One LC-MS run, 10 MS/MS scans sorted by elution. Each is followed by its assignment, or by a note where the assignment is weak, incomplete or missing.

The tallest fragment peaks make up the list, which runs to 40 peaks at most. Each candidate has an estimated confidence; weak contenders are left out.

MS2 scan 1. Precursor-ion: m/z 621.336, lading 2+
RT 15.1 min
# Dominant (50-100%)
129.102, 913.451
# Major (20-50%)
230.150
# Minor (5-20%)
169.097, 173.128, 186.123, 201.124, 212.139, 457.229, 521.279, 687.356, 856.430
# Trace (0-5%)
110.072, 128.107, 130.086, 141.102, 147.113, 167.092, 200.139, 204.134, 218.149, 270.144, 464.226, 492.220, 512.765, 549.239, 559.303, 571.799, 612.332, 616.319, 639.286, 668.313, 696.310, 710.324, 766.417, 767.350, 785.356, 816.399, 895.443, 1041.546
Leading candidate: not identified

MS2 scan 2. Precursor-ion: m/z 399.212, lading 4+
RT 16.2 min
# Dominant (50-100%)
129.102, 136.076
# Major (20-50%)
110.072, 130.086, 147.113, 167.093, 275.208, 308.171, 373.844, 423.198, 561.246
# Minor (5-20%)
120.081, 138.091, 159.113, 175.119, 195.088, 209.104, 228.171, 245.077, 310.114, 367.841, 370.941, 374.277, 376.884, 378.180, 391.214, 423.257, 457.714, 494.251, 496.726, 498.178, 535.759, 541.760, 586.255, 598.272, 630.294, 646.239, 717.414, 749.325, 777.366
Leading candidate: LH[Carbamidomethyl]DYYKDEVVKK
Probability correct: 45%
Next best: [Carbamidomethyl]-LHDYYKDEVVKK [30%]
Localization is not certain.
Fragment assignments (best match):
110.072  Imm-H
129.102  y1-H2O
130.086  y1-NH3
136.076  Imm-Y
147.113  y1
228.171  int. VK
245.077  int. DE
275.208  y2
308.171  b2
310.114  int. H[Carbamidomethyl]D
370.941  y11^4
374.277  y3
391.214  y9^3
423.198  b3
423.257  y7^2
494.251  y11^3
496.726  b7^2
561.246  b8^2
586.255  b4
717.414  y6
749.325  b5

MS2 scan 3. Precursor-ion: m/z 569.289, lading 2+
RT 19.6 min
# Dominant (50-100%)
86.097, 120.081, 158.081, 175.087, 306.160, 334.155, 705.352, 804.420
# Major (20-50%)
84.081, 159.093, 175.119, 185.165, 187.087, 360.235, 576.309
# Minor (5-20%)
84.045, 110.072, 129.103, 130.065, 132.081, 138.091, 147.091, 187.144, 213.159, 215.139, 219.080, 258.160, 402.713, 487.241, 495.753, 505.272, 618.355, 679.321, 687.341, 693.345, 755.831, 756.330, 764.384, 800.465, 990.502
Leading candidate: FWVESEK[Carbamidomethyl]R
Probability correct: 75%
Fragment assignments:
84.045  Imm-E-H2O
120.081  Imm-F
159.093  Imm-W
175.119  y1
306.160  a2
334.155  b2
360.235  y2
402.713  y6^2
487.241  y7-NH3^2
495.753  y7^2
576.309  y4
687.341  y5-H2O
705.352  y5
804.420  y6
990.502  y7

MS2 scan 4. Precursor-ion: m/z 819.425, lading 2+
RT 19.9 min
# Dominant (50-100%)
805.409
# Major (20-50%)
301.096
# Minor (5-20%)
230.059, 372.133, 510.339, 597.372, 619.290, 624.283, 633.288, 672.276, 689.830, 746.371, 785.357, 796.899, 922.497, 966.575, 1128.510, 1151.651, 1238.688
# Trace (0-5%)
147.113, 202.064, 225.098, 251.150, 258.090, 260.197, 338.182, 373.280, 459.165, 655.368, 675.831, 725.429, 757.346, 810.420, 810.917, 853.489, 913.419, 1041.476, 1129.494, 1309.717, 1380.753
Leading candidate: not identified

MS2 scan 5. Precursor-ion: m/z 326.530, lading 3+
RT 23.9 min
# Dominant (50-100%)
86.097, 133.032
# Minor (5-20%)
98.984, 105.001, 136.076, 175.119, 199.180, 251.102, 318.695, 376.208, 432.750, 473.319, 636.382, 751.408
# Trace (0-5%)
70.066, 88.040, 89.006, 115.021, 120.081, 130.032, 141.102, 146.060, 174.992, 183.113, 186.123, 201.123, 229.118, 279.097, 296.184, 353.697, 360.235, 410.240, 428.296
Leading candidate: LLDYLK[Carbamidomethyl]R
Probability correct: 90%
Fragment assignments:
86.097  Imm-L/I
88.040  Imm-D
136.076  Imm-Y
175.119  y1
199.180  a2
201.123  int. LD-CO
229.118  int. LD
251.102  int. DY-CO
279.097  int. DY
318.695  y4^2
360.235  y2
376.208  y5^2
432.750  y6^2
473.319  y3
636.382  y4
751.408  y5

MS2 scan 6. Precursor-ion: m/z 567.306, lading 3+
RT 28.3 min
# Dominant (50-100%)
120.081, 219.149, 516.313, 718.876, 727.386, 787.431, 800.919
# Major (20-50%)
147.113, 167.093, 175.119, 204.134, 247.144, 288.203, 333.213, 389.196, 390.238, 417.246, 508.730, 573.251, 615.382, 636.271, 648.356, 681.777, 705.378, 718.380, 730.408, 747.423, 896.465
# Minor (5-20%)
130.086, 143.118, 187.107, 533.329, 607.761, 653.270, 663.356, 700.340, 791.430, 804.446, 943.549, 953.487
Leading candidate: VFQTH[Carbamidomethyl]SPVVDSISVK
Probability correct: 40%
Next best: VFQTHSPVVD[Carbamidomethyl]SISVK [30%]
Localization is not certain.
Fragment assignments (best match):
120.081  Imm-F
130.086  y1-NH3
147.113  y1
187.107  int. SV
219.149  a2
247.144  b2
333.213  y3
533.329  y5
648.356  y6
663.356  y12^2
718.380  y13-H2O^2
718.876  y13-H2O^2 iso1
727.386  y13^2
747.423  y7
800.919  y14^2
943.549  y9
953.487  b8

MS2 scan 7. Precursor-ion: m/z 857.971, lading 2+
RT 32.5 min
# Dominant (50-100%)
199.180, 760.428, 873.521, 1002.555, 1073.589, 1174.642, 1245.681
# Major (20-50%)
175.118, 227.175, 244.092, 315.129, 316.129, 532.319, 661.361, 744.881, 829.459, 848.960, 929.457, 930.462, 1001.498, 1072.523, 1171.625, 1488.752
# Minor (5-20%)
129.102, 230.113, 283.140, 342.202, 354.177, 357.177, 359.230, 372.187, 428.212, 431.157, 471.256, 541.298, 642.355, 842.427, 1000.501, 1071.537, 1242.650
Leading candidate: LIDQATAEIVETAK[Carbamidomethyl]R
Probability correct: 70%
Fragment assignments:
175.118  y1
199.180  a2
227.175  b2
244.092  int. DQ
315.129  int. DQA
342.202  b3
357.177  int. IDQ
372.187  int. QATA
428.212  int. IDQA
532.319  y4
541.298  b5
661.361  y5
744.881  y13^2
760.428  y6
842.427  b8
848.960  parent-H2O^2
873.521  y7
1002.555  y8
1073.589  y9
1174.642  y10
1245.681  y11
1488.752  y13

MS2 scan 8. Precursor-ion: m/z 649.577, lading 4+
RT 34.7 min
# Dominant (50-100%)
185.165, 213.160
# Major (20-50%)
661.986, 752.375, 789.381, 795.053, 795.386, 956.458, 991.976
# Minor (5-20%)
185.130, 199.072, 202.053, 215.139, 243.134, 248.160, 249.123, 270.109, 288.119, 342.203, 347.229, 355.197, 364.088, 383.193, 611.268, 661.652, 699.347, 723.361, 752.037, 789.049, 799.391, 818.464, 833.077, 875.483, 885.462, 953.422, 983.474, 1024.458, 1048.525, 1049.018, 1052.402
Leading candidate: unidentified

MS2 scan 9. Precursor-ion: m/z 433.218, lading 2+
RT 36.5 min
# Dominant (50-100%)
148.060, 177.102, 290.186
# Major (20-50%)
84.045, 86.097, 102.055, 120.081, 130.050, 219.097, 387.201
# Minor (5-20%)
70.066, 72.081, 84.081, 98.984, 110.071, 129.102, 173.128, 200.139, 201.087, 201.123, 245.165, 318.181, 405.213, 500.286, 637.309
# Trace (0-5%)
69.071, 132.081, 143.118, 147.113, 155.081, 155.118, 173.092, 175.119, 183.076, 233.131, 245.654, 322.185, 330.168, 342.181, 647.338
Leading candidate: [Carbamidomethyl]-FISIEAE
Probability correct: 60%
Fragment assignments:
84.045  Imm-E-H2O
86.097  Imm-L/I
102.055  Imm-E
120.081  Imm-F
130.050  y1-H2O
148.060  y1
173.128  int. IS-CO
177.102  a1
201.087  y2-H2O
201.123  int. IS
219.097  y2
290.186  a2
318.181  b2
330.168  int. SIE
387.201  b3-H2O
405.213  b3
500.286  b4-H2O
647.338  b5

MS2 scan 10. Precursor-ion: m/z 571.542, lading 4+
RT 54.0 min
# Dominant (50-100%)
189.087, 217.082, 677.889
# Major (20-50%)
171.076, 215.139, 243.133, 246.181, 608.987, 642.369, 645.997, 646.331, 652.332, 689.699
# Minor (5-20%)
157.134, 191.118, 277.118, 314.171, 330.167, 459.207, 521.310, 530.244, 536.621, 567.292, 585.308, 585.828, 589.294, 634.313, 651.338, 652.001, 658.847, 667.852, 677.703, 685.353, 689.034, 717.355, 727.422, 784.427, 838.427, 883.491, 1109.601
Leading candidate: SELEAFEVALENVRPTVEVK with an aluminium ion in place of three protons (+23.958 Da) (unlocalised)
Probability correct: 90%
Fragment assignments:
189.087  a2
215.139  int. EL-CO
217.082  b2
243.133  int. EL
246.181  y2
314.171  int. LEA
330.167  b3
459.207  b4
521.310  y9^2
530.244  b5
585.308  y15^3
585.828  y10^2
608.987  y16^3
642.369  y11^2
652.001  y17^3
677.889  y12^2
689.699  y18^3
727.422  y13^2

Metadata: Conditions of this sample: method: data-dependent acquisition. Cleaved with trypsin. Fragmentation mode: HCD.